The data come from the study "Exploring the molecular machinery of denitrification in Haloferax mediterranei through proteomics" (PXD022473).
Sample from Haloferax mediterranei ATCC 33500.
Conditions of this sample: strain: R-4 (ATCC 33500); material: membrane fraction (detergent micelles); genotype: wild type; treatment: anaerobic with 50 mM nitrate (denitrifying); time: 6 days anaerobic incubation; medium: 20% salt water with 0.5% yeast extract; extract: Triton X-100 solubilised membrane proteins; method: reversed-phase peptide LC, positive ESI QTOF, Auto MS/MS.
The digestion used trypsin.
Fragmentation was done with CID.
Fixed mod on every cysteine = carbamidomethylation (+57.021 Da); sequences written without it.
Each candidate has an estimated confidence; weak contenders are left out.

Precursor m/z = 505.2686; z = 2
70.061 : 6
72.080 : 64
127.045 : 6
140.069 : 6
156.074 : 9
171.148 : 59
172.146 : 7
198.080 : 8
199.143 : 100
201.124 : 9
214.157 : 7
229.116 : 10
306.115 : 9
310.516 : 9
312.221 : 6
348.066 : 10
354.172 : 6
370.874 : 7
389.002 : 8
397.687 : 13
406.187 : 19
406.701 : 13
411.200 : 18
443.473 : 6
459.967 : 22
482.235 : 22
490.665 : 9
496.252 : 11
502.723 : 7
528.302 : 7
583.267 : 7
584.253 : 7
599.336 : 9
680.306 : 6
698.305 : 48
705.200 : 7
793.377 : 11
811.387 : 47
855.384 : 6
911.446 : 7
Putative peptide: VVIDTAPTGH, 0.99
PTMs: none
Elemental formula: C44H72N12O15
Precursor mass error: -1.3 ppm
Bond coverage: 5 of 9
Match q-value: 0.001
Protein match: Arsenic ABC transporter ATPase (arsA, I3R2E6)
Neutral mass: 1008.523 Da
Peptide ends: one end was not made by the enzyme
Annotation: 72.080 = Imm-V, 156.074 = y1, 171.148 = a2, 199.143 = b2, 201.124 = int. ID-CO, 229.116 = int. ID, 312.221 = b3, 411.200 = y4, 482.235 = y5, 496.252 = parent-H2O++, 528.302 = b5, 599.336 = b6, 680.306 = y7-H2O, 698.305 = y7, 793.377 = y8-H2O, 811.387 = y8